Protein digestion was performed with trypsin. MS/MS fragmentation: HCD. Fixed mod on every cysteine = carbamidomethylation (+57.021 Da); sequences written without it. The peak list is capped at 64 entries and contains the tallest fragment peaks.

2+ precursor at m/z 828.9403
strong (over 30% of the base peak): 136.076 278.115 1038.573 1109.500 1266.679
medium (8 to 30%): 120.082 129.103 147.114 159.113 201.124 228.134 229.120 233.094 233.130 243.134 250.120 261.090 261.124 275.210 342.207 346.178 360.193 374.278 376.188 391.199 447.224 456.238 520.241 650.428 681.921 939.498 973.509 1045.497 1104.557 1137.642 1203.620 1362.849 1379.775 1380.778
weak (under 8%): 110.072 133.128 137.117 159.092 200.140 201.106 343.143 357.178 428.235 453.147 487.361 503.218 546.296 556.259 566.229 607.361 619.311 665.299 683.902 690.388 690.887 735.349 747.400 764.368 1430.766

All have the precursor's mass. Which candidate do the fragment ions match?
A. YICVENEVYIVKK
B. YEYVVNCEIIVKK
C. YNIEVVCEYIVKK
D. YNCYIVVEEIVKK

Candidate C.

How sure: 99%
Fragment matches: y1-H2O at 129.103 | imm. Y at 136.076 | y1 at 147.114 | internal-NI-CO at 200.140 | internal-EV-CO at 201.124 | internal-NI at 228.134 | internal-EV at 229.120 | internal-IE at 243.134 | a2 at 250.120 | b2-NH3 at 261.090 | y2 at 275.210 | b2 at 278.115 | internal-IEV at 342.207 | internal-NIE at 357.178 | y3 at 374.278 | b3 at 391.199 | internal-CEY at 453.147 | y4 at 487.361 | b4-NH3 at 503.218 | b4 at 520.241 | internal-CEYI at 566.229 | b5 at 619.311 | y5 at 650.428 | y11²⁺ at 690.388 | y11²⁺ 13C at 690.887 | y12²⁺ at 747.400 | y7 at 939.498 | y8 at 1038.573 | y9 at 1137.642 | y10 at 1266.679 | y11 at 1379.775 | y11 13C at 1380.778